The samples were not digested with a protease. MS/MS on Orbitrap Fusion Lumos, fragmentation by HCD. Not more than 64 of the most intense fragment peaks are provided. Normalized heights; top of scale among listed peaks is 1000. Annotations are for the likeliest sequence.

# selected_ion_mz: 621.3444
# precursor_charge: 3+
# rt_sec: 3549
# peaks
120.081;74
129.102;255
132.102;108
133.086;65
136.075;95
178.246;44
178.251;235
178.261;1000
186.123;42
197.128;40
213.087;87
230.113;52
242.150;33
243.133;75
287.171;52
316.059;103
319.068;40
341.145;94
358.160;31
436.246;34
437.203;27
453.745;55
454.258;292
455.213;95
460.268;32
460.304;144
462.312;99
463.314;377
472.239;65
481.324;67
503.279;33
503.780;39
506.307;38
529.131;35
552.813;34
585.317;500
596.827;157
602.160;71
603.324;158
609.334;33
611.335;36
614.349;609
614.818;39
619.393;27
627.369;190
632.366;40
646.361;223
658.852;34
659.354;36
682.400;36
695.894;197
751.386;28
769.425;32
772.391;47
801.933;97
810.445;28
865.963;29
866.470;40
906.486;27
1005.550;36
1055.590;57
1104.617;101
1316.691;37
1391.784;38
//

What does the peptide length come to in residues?
Peptide length = 17 residues.

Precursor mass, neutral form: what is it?
It comes to 1861.011 Da, via (m/z − 1.00728) × 3.

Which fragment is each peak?
132.102 y1 | 136.075 imm Y | 242.150 y2-H2O | 243.133 y2-NH3 | 287.171 b3 | 358.160 y3-NH3 | 455.213 y4-NH3 | 472.239 y4 | 596.827 b11²⁺ | 609.334 b6 | 646.361 b12²⁺ | 695.894 b13²⁺ | 772.391 b7 | 801.933 b15²⁺ | 865.963 b16²⁺ | 866.470 b16²⁺+i | 1055.590 b10

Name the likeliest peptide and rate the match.
TGKPPQYIAVHVVPDQL
ID confidence: firm

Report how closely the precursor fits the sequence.
The calculated m/z equals 621.3439; accordingly, the error equals +0.9 ppm.

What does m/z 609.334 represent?
The ion observed at m/z 609.334 is b6. It represents the first 6 residues (TGKPPQ), charge 1+.